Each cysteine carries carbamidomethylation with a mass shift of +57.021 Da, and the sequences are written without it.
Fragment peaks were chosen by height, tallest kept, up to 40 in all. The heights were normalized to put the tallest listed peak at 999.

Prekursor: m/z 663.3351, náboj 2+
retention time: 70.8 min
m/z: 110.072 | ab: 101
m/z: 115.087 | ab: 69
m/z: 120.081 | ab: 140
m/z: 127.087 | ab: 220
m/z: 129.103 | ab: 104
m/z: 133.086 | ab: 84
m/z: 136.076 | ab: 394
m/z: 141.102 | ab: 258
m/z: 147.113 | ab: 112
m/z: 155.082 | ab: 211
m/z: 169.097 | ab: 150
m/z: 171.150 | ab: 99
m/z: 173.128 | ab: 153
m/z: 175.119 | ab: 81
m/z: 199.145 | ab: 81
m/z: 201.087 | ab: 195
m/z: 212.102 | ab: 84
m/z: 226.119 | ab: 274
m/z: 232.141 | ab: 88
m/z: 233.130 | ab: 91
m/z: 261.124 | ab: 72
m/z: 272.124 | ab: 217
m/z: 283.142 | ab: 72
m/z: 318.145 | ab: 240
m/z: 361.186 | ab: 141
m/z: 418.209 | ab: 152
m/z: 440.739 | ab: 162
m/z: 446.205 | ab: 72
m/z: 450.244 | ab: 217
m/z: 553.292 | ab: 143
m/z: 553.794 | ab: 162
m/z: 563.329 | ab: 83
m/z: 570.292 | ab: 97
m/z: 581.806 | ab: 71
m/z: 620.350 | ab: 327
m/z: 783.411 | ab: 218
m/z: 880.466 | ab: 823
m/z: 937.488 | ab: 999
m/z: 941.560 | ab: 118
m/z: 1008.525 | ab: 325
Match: YGPAGPYGIFAGR (99%)
Mods: none | Elemental formula: C63H88N16O16 | Intensity explained: 78% | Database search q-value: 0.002 | Source protein: Membrane-associated progesterone receptor component 2 (Pgrmc2, Q80UU9) | Order not shown by the fragments: F10-A11
Explained peaks: 120.081 (immonium F), 127.087 (internal GP-CO), 136.076 (immonium Y), 141.102 (internal PA-CO), 155.082 (internal GP), 169.097 (internal PA), 175.119 (y1), 226.119 (internal GPA), 232.141 (y2), 233.130 (internal PY-CO), 261.124 (internal PY), 283.142 (internal GPAG), 318.145 (b3), 418.209 (a5), 440.739 (y8(2+)), 446.205 (b5), 450.244 (y4), 553.292 (y11(2+)), 553.794 (y11(2+) 13C), 563.329 (y5), 581.806 (y12(2+)), 620.350 (y6), 783.411 (y7), 880.466 (y8), 937.488 (y9), 1008.525 (y10)

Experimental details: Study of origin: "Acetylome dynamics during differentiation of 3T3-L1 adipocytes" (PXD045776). The biological material was derived from Mus musculus. Sample conditions: strain: 3T3-L1; material: differentiating adipocyte cells; extract: acetyl-lysine peptide immunoaffinity enrichment. Enzymatic digestion was performed using trypsin. The mass spectrometer used for acquisition was Q Exactive HF.